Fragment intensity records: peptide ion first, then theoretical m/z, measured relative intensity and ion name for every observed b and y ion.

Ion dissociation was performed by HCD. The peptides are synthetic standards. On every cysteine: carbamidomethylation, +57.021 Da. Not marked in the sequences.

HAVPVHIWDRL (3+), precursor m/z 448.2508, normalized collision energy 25
picco 132.102 int. 39 (y1)
picco 209.103 int. 23 (b2)
picco 288.203 int. 8 (y2)
picco 308.172 int. 17 (b3)
picco 321.180 int. 100 (b6++)
picco 351.700 int. 8 (y5++)
picco 377.722 int. 22 (b7++)
picco 403.230 int. 5 (y3)
picco 405.224 int. 8 (b4)
picco 420.230 int. 34 (y6++)
picco 504.293 int. 63 (b5)
picco 518.290 int. 40 (y8++)
picco 567.825 int. 24 (y9++)
picco 589.309 int. 83 (y4)
picco 603.343 int. 16 (y10++)
picco 641.352 int. 11 (b6)
picco 702.393 int. 69 (y5)
picco 839.452 int. 17 (y6)
picco 1035.573 int. 5 (y8)

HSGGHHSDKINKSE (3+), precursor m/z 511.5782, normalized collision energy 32
picco 148.060 int. 19 (y1)
picco 225.098 int. 53 (b2)
picco 235.092 int. 46 (y2)
picco 238.604 int. 6 (b5++)
picco 307.133 int. 33 (b6++)
picco 339.141 int. 23 (b4)
picco 350.649 int. 16 (b7++)
picco 363.187 int. 21 (y3)
picco 408.163 int. 18 (b8++)
picco 460.738 int. 6 (y8++)
picco 472.210 int. 13 (b9++)
picco 476.200 int. 100 (b5)
picco 528.752 int. 14 (b10++)
picco 529.267 int. 42 (y9++)
picco 585.774 int. 23 (b11++)
picco 590.314 int. 6 (y5)
picco 613.259 int. 10 (b6)
picco 649.821 int. 6 (b12++)
picco 654.818 int. 28 (y12++)
picco 698.334 int. 66 (y13++)
picco 718.409 int. 20 (y6)
picco 815.318 int. 4 (b8)
picco 833.436 int. 18 (y7)
picco 920.468 int. 39 (y8)
picco 1057.527 int. 13 (y9)

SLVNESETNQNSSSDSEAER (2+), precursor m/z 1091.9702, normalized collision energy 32
picco 175.119 int. 38 (y1)
picco 201.123 int. 64 (b2)
picco 300.192 int. 18 (b3)
picco 304.162 int. 28 (y2)
picco 375.199 int. 60 (y3)
picco 414.235 int. 11 (b4)
picco 504.241 int. 19 (y4)
picco 543.277 int. 20 (b5)
picco 591.273 int. 100 (y5)
picco 706.300 int. 22 (y6)
picco 793.332 int. 55 (y7)
picco 880.364 int. 58 (y8)
picco 967.396 int. 62 (y9)
picco 1081.439 int. 84 (y10)
picco 1209.498 int. 35 (y11)
picco 1323.541 int. 68 (y12)
picco 1424.588 int. 82 (y13)
picco 1553.631 int. 59 (y14)
picco 1640.663 int. 44 (y15)

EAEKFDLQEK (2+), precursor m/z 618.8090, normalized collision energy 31
picco 147.113 int. 85 (y1)
picco 201.087 int. 40 (b2)
picco 276.155 int. 33 (y2)
picco 330.130 int. 17 (b3)
picco 404.214 int. 13 (y3)
picco 454.248 int. 30 (y7++)
picco 517.298 int. 25 (y4)
picco 518.769 int. 21 (y8++)
picco 554.288 int. 30 (y9++)
picco 632.325 int. 35 (y5)
picco 720.320 int. 16 (b6)
picco 779.393 int. 100 (y6)
picco 907.488 int. 39 (y7)
picco 1036.531 int. 22 (y8)